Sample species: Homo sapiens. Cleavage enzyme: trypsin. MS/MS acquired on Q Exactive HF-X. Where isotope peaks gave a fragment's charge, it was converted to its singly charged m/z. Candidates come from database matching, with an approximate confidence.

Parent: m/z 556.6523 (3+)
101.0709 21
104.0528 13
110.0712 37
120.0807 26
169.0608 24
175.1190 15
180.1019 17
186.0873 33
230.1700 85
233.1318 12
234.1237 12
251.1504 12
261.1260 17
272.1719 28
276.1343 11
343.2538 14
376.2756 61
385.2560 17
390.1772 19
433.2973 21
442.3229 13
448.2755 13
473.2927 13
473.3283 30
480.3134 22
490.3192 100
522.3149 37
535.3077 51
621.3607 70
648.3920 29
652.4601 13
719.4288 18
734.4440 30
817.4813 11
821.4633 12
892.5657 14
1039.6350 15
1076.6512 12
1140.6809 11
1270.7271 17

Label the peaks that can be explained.
| m/z | ion |
|---|---|
| 175.12 | y1 +R |
| 272.17 | y2 +P |
| 385.26 | y3 +I |
| 522.31 | y4 +H |
| 821.46 | y7 +DAL |
| 448.28 | b2 +[TMT6plex]-AF |
| 535.31 | b3 +S |
| 648.39 | b4 +I |
| 719.43 | b5 +A |
| 101.07 | immonium Q |
| 110.07 | immonium H |
| 120.08 | immonium F |
| 230.17 | whole tag |

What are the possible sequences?
[TMT6plex]-AFSIAQDALHIPR
Assignment confidence: 0.99

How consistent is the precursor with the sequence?
The error is -0.4 ppm relative to the theoretical m/z of 556.6525.

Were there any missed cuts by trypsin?
No missed sites.